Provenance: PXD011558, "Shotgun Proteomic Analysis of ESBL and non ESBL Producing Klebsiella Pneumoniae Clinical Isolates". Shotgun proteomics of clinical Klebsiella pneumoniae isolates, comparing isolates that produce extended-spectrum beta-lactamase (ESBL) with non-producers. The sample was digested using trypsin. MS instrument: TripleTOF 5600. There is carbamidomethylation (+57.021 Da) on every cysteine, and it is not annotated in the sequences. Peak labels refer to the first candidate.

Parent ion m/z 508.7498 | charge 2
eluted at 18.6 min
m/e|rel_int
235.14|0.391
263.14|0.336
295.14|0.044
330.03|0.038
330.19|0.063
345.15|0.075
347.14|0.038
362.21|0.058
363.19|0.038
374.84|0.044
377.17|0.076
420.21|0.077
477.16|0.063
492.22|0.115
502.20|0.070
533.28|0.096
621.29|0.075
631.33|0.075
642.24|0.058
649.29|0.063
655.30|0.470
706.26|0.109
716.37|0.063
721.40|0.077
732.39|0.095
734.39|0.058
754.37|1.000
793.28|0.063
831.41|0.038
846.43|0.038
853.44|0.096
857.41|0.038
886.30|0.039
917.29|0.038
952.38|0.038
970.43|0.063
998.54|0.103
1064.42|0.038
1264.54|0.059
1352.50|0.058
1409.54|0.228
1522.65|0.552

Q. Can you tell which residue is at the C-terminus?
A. That is arginine (R).

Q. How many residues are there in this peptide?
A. Peptide length = 8 residues.

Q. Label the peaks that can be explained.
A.
363.19	y3
492.22	y4
655.30	y5
754.37	y6
853.44	y7
263.14	b2
362.21	b3
235.14	a2

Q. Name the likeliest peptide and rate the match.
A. YVVYETSR
Confidence in the match: 0.99

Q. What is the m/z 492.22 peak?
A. m/z: 492.22 | Ion: y4 | Description: the last 4 residues (ETSR), charge 1+

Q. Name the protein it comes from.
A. Cell division protein DamX (damX, A0A378FUS3), residues 376 to 383 (shared; other genes: 2).

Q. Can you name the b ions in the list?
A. b2 and b3.

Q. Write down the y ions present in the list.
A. y3, y4, y5, y6 and y7.